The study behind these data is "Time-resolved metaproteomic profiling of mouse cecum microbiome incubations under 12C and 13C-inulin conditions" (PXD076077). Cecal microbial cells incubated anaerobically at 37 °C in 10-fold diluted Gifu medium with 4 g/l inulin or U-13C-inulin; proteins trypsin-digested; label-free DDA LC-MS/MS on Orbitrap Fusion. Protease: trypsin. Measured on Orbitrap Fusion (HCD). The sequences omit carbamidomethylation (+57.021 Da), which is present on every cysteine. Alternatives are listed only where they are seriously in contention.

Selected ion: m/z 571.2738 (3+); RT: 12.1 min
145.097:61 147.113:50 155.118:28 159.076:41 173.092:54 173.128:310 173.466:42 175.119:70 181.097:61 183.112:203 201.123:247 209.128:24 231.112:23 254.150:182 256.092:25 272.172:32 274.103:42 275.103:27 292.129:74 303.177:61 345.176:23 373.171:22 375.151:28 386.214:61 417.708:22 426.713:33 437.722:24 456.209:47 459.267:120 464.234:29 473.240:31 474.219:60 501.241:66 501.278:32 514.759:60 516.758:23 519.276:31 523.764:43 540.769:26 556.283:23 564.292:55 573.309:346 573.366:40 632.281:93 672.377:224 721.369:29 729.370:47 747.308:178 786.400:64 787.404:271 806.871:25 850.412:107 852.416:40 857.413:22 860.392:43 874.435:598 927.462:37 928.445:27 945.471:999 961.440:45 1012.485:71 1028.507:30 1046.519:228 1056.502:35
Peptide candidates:
1) VKEHQETLDMDNPR	90%
PTMs: none; Calculated mass: 1710.7995 Da; Precursor mass error: +0.0 ppm; Explained intensity: 12%; Order not fixed by the main ion series: K2-E6
Marked peaks:
ion	m/z
y1	175.119
y2	272.172
y3	386.214
y4	501.241
y5	632.281
y6	747.308
y7	860.392
y8	961.440
y13 2+	806.871
b7	852.416
b7 2+	426.713
b9 2+	540.769
b7-H2O 2+	417.708